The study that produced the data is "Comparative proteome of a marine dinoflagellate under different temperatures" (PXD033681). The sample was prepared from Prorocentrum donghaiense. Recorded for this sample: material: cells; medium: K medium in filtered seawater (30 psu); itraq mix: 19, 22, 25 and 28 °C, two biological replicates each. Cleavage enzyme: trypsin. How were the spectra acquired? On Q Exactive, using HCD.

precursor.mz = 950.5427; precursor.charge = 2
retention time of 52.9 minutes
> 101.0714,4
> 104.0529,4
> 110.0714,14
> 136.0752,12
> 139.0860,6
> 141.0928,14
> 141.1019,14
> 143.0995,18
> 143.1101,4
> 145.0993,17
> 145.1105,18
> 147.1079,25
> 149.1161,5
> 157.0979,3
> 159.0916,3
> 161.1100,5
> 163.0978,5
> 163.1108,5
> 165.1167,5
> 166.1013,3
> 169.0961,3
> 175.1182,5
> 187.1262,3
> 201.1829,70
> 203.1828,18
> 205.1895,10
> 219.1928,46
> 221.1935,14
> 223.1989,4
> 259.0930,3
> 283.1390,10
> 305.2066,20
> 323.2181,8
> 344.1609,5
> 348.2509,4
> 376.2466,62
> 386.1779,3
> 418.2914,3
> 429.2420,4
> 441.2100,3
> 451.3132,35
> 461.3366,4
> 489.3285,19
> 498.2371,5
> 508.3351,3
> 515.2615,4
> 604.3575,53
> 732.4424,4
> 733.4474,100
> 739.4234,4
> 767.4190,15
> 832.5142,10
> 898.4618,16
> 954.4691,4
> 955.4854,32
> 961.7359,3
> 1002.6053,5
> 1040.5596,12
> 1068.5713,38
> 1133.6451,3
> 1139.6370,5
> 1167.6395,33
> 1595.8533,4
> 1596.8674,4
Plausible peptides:
#1 (itraq8)-ALDYMGLVPGQK(itraq8) 99%
Molecular formula: C72[13C]14H142N20[15N]2O23S
Share of listed intensity explained: 52%
Bond coverage: 9 of 11
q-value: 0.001
From protein: 3-isopropylmalate dehydratase (PCOR1329_LOCUS74513, A0ABN9X8V7)
Protein positions: 4-15
Precursor neutral mass: 1899.071 Da
Annotation: y4 at 733.4474; b1 at 376.2466; b3 at 604.3575; b7 at 1068.5713; y1 at 451.3132; b8 at 1167.6395; b6 at 955.4854; b2 at 489.3285; b5 at 898.4618; b4 at 767.4190; imm. Y at 136.0752; y5 at 832.5142; internal-PGQ at 283.1390; y7 at 1002.6053; a8 at 1139.6370; a2 at 461.3366; imm. Q at 101.0714; a4 at 739.4234; a1 at 348.2509; imm. M at 104.0529; y8 at 1133.6451